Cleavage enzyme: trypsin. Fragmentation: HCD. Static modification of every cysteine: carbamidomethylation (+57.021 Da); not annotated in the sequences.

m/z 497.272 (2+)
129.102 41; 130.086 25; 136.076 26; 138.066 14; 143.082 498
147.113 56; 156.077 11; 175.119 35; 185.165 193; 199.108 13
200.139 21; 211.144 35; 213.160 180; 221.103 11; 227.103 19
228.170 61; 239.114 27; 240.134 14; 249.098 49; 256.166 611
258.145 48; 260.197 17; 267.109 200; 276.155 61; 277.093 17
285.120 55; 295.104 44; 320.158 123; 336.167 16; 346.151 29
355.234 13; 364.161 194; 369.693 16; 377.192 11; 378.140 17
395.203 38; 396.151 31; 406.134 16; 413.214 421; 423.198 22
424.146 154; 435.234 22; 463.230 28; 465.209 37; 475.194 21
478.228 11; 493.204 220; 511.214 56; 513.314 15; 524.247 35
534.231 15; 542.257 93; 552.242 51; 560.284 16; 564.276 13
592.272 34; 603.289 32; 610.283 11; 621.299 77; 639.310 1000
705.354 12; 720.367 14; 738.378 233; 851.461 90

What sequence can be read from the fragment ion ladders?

The precursor at m/z 497.272 with charge 2+ has a neutral mass of 992.529 Da.

Starting from water plus a proton (19.018), the y series reads from the C-terminus:
y1 147.113: +128.095 = K
y2 276.155: +129.042 = E
y3 413.214: +137.059 = H
y4 542.257: +129.043 = E
y5 639.310: +97.053 = P
y6 738.378: +99.068 = V
y7 851.461: +113.083 = L/I
Beyond the last y ion, up to the whole peptide (MH+): 142.08 = maybe A + A

Series: b; read from: N-terminus; start: a proton (1.007):
b(n) 143.082: +142.075 = maybe A + A
b(n) 256.166: +113.084 = L/I
b(n) 355.234: +99.068 = V

Reading, N- to C-terminus: {142.075}LVPEHEK (unresolved stretches are given as masses). L stands for leucine or isoleucine, which have the same mass.

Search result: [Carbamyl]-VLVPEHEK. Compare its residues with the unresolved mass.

Gap 142.075 -> [Carbamyl]-V (142.074)
The peptide's calculated mass is 992.529 Da.

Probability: 99%
Labelled peaks: y1 at 147.11, y2 at 276.16, y3 at 413.21, y4 at 542.26, y5 at 639.31, y5 2+ at 320.16, y6 at 738.38, y6 2+ at 369.69, y7 at 851.46, b1 at 143.08, b2 at 256.17, b3 at 355.23, y1-H2O at 129.10, y1-NH3 at 130.09, y2-H2O at 258.15, y3-H2O at 395.20, y4-H2O at 524.25, y5-H2O at 621.30, y6-H2O at 720.37, a2 at 228.17, int LV-CO at 185.17, int PE-CO at 199.11, int LV at 213.16, int PE at 227.10, int EH-CO at 239.11, int EH-H2O at 249.10, int EH at 267.11, int PEH-H2O at 346.15, int PEH at 364.16, int EHE-H2O at 378.14, int EHE at 396.15, int VPEH at 463.23, int PEHE at 493.20